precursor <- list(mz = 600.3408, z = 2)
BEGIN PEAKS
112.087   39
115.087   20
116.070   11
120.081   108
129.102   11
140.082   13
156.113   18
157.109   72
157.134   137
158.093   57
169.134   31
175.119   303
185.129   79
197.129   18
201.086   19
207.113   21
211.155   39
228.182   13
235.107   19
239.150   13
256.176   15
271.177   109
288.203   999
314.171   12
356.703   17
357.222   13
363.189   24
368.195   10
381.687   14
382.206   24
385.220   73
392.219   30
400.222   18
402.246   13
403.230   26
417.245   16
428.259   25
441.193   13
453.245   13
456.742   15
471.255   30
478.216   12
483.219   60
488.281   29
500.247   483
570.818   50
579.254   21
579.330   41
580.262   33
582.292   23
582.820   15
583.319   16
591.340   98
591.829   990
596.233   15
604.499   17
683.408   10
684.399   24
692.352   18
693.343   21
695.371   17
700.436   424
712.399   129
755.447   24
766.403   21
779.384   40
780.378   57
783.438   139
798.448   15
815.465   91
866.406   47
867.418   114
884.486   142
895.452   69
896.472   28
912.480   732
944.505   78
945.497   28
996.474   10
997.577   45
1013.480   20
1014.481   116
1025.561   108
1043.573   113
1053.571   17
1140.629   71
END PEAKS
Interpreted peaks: y1 +R = 175.12 | y2 +L = 288.20 | y3 +E = 417.25 | y4 +A = 488.28 | y6 +VI = 700.44 | y7 +D = 815.47 | y8 +E = 944.51 | y9 +V = 1043.57 | b2 +RV = 256.18 | b3 +E = 385.22 | b4 +D = 500.25 | b6 +VI = 712.40 | b6 2+ = 356.70 | b7 +A = 783.44 | b7 2+ = 392.22 | b8 +E = 912.48 | b8 2+ = 456.74 | b9 +L = 1025.56 | y1-H2O = 157.11 | y1-NH3 = 158.09 | y2-NH3 = 271.18 | y3-NH3 = 400.22 | y4-NH3 = 471.26 | y6-NH3 = 683.41 | b2-NH3 = 239.15 | b3-NH3 = 368.20 | b4-NH3 = 483.22 | b5-NH3 = 582.29 | b6-NH3 = 695.37 | b7-NH3 = 766.40 | b8-NH3 = 895.45 | a2 = 228.18 | a3 = 357.22 | a6 = 684.40 | a8 = 884.49 | p-H2O 2+ = 591.34 | p-NH3 2+ = 591.83 | int(IA-CO) = 157.13 | int(IA) = 185.13 | int(AE) = 201.09 | int(IAE) = 314.17 | imm. R-NH3 = 112.09
Putative IDs:
  RVEDVIAELR, near certain, 99%
Monoisotopic mass: 1198.6670 Da
Precursor error: +0.1 ppm
Share of listed intensity explained: 81%

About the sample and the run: How were the ions fragmented? By HCD. Sample: chemically synthesised peptides.